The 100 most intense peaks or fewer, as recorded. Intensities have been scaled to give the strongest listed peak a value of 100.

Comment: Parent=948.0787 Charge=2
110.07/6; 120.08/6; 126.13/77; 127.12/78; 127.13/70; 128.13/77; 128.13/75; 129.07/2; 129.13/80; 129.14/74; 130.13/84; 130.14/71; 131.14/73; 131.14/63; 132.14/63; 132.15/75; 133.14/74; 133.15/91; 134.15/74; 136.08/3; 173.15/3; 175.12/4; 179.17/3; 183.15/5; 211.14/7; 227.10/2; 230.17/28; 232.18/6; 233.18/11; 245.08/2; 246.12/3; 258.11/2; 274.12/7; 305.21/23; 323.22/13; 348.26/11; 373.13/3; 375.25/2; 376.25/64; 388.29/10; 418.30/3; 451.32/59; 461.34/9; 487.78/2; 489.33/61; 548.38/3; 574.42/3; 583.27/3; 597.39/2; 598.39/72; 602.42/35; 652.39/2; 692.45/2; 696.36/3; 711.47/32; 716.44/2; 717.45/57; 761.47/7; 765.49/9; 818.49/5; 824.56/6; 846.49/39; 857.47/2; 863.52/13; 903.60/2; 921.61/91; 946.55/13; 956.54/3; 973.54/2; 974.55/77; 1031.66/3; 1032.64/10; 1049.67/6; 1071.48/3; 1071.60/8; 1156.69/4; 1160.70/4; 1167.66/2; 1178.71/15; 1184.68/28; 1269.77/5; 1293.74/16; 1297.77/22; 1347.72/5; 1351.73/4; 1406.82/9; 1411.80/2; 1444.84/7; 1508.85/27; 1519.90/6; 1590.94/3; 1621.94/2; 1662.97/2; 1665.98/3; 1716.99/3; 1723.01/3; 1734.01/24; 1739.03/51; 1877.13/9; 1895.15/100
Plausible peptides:
- (tmtpro)-AIIDEQPLIFK(tmtpro) - near certain, 99%
Monoisotopic mass: 1894.1425 Da; Share of listed intensity explained: 87%; Bonds covered: 10 of 10; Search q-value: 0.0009; Precursor neutral mass: 1894.143 Da; Termini: one end was not made by the enzyme
Assigned peaks: imm. F 120.08; tag reporter 126.13; tag reporter 127.12; tag reporter 127.13; tag reporter 128.13; tag reporter 128.13; tag reporter 129.13; tag reporter 129.14; tag reporter 130.13; tag reporter 130.14; tag reporter 131.14; tag reporter 131.14; tag reporter 132.14; tag reporter 132.15; tag reporter 133.14; tag reporter 133.15; tag reporter 134.15; int. PL-28 183.15; int. PL 211.14; int. DE 245.08; int. EQ 258.11; tag ion 305.21; a1 348.26; int. DEQ 373.13; b1 376.25; y1 451.32; a2 461.34; b2 489.33; a3 574.42; y2 598.39; b3 602.42; y3 711.47; b4 717.45; a5 818.49; y4 824.56; b5 846.49; y5 921.61; a6 946.55; b6-18 956.54; b6 974.55; y6-17 1032.64; y6 1049.67; b7 1071.60; a8 1156.69; y7-18 1160.70; b8-17 1167.66; y7 1178.71; b8 1184.68; a9 1269.77; y8 1293.74; b9 1297.77; y9 1406.82; b10 1444.84; y10 1519.90; precursor 1895.15

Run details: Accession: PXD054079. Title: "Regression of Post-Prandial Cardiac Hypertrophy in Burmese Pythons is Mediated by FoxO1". Sampled organism(s): Python bivittatus. Experimental condition: material: heart ventricle tissue; mixed: pooled feeding timepoints (TMT multiplex). The peptides come from proteins digested with trypsin. Instrument | Q Exactive HF-X. Fragment m/z values are singly charged equivalents where a charge could be assigned, and as recorded otherwise.